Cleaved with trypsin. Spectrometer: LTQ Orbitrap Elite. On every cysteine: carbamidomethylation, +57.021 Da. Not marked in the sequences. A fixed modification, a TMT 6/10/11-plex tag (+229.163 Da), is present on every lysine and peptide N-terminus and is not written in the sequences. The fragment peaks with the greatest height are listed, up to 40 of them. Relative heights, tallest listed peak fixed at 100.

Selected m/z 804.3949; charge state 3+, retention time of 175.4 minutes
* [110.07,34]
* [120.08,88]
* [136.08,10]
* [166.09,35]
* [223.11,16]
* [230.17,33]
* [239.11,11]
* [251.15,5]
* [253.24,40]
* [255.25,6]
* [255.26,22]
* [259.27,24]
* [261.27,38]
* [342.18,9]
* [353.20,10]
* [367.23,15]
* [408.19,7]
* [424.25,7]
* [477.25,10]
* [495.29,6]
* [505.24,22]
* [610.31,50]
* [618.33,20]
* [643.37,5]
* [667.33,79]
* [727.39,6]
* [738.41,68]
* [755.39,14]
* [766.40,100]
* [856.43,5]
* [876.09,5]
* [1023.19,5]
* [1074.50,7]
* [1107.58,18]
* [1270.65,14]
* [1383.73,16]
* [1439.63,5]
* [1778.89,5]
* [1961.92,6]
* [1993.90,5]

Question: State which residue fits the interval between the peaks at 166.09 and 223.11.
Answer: The step is 57.02; glycine (G) has residue mass 57.02 and matches it.

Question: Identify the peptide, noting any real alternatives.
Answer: HGADGVPPFYIHTMSTFTGF
ID confidence: confident, 99%

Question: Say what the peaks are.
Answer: 766.40 -> b6 | 120.08 -> F immonium | 667.33 -> b5 | 738.41 -> a6 | 610.31 -> b4 | 166.09 -> y1 | 110.07 -> H immonium | 230.17 -> tag ion | 505.24 -> int PPFY | 618.33 -> int PPFYI | 1107.58 -> b9 | 223.11 -> y2 | 1383.73 -> b11 | 367.23 -> b1 | 1270.65 -> b10 | 755.39 -> int PPFYIH | 239.11 -> int HT | 136.08 -> Y immonium | 342.18 -> int PPF | 424.25 -> b2 | 408.19 -> int PFY | 495.29 -> b3 | 251.15 -> int IH